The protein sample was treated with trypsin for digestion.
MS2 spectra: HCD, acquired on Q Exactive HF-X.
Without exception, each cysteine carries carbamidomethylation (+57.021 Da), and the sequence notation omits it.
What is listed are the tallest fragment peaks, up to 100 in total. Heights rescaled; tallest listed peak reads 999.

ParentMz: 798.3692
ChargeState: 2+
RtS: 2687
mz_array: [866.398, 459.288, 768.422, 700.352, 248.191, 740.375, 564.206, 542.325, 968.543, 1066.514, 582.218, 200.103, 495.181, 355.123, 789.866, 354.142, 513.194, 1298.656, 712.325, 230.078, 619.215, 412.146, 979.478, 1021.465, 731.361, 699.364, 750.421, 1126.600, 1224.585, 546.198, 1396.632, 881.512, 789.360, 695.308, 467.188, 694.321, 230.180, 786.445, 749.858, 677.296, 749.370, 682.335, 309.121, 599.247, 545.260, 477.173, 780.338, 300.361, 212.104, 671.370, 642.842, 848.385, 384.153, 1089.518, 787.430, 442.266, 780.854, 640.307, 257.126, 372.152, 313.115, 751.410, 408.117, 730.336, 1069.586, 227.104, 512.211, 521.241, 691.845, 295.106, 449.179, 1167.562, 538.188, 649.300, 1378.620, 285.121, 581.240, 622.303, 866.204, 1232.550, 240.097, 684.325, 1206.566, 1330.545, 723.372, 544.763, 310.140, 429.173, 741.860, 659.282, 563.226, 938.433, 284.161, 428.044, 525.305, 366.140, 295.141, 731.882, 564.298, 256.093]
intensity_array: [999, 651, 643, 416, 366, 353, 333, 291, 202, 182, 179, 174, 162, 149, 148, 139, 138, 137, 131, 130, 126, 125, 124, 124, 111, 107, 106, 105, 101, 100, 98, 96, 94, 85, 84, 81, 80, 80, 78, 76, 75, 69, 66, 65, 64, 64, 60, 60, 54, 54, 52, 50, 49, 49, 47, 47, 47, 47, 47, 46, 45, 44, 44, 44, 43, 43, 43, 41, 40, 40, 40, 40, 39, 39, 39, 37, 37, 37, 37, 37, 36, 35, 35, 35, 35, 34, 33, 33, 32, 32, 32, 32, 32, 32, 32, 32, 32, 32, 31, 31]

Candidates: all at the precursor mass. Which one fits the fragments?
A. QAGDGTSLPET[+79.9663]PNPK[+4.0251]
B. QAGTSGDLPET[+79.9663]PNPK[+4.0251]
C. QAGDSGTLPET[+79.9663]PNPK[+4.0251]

A - QAGDGTSLPET[+79.9663]PNPK[+4.0251].

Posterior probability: 0.99
Marked peaks: b(2) 200.103 | internal PN 212.104 | internal PE 227.104 | internal GDG 230.078 | y(2)-H2O 230.180 | b(3)-NH3 240.097 | y(2) 248.191 | b(3) 257.126 | b(4)-H2O 354.142 | b(4)-NH3 355.123 | b(4) 372.152 | internal PET[+79.9663] 408.117 | b(5)-NH3 412.146 | b(5) 429.173 | y(4) 459.288 | b(6)-H2O 512.211 | b(6)-NH3 513.194 | y(5)-H3PO4 542.325 | b(7)-H2O 599.247 | internal PET[+79.9663]PN 619.215 | y(5) 640.307 | y(6)-H3PO4 671.370 | b(8)-H2O 712.325 | b(8) 730.336 | y(7)-H3PO4 768.422 | prec-H2O++ 789.360 | prec-H2O++ iso1 789.866 | y(7)-H2O 848.385 | y(7) 866.398 | y(8)-H3PO4 881.512 | b(10)-H2O 938.433 | y(9)-H3PO4 968.543 | y(8) 979.478 | y(9) 1066.514 | y(10)-H3PO4 1069.586 | y(11)-H3PO4 1126.600 | y(10) 1167.562 | y(11)-H2O 1206.566 | y(11) 1224.585 | y(13)-H3PO4 1298.656 | b(13)-H2O 1330.545 | y(13)-H2O 1378.620 | y(13) 1396.632